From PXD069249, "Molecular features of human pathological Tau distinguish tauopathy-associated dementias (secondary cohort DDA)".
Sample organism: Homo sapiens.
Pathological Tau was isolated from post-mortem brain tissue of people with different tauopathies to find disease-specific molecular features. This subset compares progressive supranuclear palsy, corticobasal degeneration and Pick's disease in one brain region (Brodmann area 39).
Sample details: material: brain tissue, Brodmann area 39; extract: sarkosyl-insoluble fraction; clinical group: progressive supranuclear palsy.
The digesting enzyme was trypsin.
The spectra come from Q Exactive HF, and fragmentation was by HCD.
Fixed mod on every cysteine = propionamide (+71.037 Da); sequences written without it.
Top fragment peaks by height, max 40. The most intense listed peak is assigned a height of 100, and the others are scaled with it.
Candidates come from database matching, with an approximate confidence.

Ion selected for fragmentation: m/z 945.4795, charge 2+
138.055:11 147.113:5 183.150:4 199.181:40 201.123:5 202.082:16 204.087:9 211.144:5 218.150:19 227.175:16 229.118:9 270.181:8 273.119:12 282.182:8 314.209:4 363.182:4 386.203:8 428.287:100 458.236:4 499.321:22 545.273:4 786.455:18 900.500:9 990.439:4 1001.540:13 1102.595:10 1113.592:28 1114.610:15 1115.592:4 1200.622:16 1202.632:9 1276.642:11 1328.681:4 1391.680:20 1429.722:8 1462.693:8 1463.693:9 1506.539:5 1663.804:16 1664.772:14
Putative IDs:
#1 IISNAS[+27.9949]CTTNCLAPLAK, 90%
Mods: formylation on S6; Formula: C79H136N22O27S2; Theoretical neutral mass: 1888.9387 Da; Error: +3.1 ppm; Share of listed intensity explained: 68%; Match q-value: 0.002; From protein: Glyceraldehyde-3-phosphate dehydrogenase (GAPDH, P04406); Residues: 146-162; Organism: Homo sapiens; Precursor neutral mass: 1888.944 Da; Residues the ladder does not order: N4-A5, C11-L12, P14-L15
Peaks accounted for:
428.29  y4+
199.18  a2+
499.32  y5+
1391.68  y12+
218.15  y2+
786.46  y7+
227.18  b2+
1663.80  y15+
202.08  SN internal
1001.54  y9+
273.12  SNA internal
1276.64  y11+
1102.60  y10+
900.50  y8+
386.20  ISNA internal
282.18  LAP internal
147.11  y1+
201.12  y2-NH3+
211.14  PL internal
183.15  PL-CO internal
314.21  b3+